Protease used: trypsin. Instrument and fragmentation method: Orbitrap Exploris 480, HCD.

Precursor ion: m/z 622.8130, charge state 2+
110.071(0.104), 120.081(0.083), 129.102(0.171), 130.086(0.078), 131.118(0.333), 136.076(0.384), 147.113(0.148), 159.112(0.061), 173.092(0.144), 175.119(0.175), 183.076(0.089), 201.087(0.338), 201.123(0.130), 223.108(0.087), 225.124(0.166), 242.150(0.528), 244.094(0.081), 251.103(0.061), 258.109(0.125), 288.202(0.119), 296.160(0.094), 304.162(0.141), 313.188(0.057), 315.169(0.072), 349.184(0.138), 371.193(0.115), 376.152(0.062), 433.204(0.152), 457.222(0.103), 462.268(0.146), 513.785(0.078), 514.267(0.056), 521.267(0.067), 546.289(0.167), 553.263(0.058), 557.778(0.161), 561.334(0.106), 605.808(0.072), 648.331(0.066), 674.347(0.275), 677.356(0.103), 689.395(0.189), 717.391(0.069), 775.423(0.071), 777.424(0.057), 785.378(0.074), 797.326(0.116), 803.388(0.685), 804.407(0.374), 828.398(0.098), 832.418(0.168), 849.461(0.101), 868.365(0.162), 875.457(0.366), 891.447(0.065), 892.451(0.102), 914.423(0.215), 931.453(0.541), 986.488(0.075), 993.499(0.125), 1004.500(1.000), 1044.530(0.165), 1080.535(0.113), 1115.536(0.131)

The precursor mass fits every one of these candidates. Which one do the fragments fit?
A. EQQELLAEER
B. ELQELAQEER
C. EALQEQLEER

Selected: C, EALQEQLEER.

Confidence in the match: 99%
Peak annotations: 173.092 (a(2)) | 175.119 (y(1)) | 183.076 (b(2)-H2O) | 201.087 (b(2)) | 296.160 (b(3)-H2O) | 304.162 (y(2)) | 313.188 (int. ALQ) | 433.204 (y(3)) | 457.222 (y(7)-H2O(2+)) | 546.289 (y(4)) | 553.263 (b(5)-H2O) | 674.347 (y(5)) | 785.378 (y(6)-H2O) | 803.388 (y(6)) | 914.423 (y(7)-NH3) | 931.453 (y(7)) | 1044.530 (y(8))
Likely interfering peptide: LQEADQVLSSR [z=2] - 242.150 (b(2)) | 349.184 (y(3)) | 371.193 (b(3)) | 462.268 (y(4)) | 561.334 (y(5)) | 689.395 (y(6)) | 875.457 (y(8)) | 1004.500 (y(9))